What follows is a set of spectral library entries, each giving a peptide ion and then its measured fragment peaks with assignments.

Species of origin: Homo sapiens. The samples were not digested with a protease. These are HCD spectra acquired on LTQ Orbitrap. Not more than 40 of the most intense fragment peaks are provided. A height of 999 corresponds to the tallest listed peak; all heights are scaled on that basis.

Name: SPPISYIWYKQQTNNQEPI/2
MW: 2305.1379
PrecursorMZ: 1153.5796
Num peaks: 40
138.05 190
157.10 472 a2
168.07 115
183.15 124
185.09 234 b2
204.09 138
209.09 87
229.15 999 y2
264.13 136 b3-H2O
282.14 312 b3
308.20 198 internal PPI
367.23 152 a4
395.23 336 b4
482.26 114 b5
627.31 191 b6-H2O
645.32 217 b6
671.37 100 internal PPISYI
730.41 90 a7
740.40 192 b7-H2O
758.41 261 b7
886.91 81
910.94 89 b15++
944.48 150 b8
954.42 81
971.45 104
1089.62 86
1107.54 235 b9
1118.49 102
1134.52 83
1199.59 124 y10
1200.60 129 y10 13C
1303.57 126
1307.68 98
1320.59 151
1363.69 81 b11
1491.76 117 b12
1548.74 78 y12
1661.83 81 y13
1667.45 81
1756.81 85
Probability: 0.99